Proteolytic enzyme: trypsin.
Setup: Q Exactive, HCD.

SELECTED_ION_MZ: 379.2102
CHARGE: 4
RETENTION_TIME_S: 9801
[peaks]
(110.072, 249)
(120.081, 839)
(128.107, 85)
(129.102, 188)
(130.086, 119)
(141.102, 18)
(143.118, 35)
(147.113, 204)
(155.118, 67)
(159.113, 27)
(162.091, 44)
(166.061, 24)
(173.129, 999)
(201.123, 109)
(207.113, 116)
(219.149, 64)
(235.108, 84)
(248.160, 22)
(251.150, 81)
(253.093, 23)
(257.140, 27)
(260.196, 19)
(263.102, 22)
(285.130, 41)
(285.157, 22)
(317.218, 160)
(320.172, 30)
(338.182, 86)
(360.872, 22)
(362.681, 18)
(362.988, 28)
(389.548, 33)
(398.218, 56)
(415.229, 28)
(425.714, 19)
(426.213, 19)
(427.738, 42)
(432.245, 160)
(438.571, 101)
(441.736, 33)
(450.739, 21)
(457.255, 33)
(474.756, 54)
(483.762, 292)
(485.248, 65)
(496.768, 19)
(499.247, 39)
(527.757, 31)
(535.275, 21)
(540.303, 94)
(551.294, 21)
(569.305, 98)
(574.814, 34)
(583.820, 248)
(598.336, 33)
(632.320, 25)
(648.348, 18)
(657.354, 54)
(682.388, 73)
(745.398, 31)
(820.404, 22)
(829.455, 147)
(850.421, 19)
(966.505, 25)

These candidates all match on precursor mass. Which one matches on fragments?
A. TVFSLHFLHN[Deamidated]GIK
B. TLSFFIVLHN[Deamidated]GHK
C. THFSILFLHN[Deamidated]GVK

Answer: A
b and y ions matched in the spectrum: 17 for A, 1 for B and 1 for C.

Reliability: 99%
Peaks accounted for:
immonium H	110.072
immonium F	120.081
y1-H2O	129.102
y1-NH3	130.086
y1	147.113
y3(2+)	159.113
a2	173.129
b2	201.123
int. FS-CO	207.113
int. FS	235.108
int. LH	251.150
int. HN[Deamidated]	253.093
y2	260.196
y5(2+)	285.157
y3	317.218
int. SLH-H2O	320.172
int. SLH	338.182
y10(3+)	389.548
int. LHF	398.218
y7(2+)	415.229
y4	432.245
y11(3+)	438.571
y8(2+)	483.762
int. FSLH	485.248
int. HFLH	535.275
y9(2+)	540.303
y5	569.305
y10-H2O(2+)	574.814
y10(2+)	583.820
y11-H2O(2+)	648.348
y11(2+)	657.354
y6	682.388
y7	829.455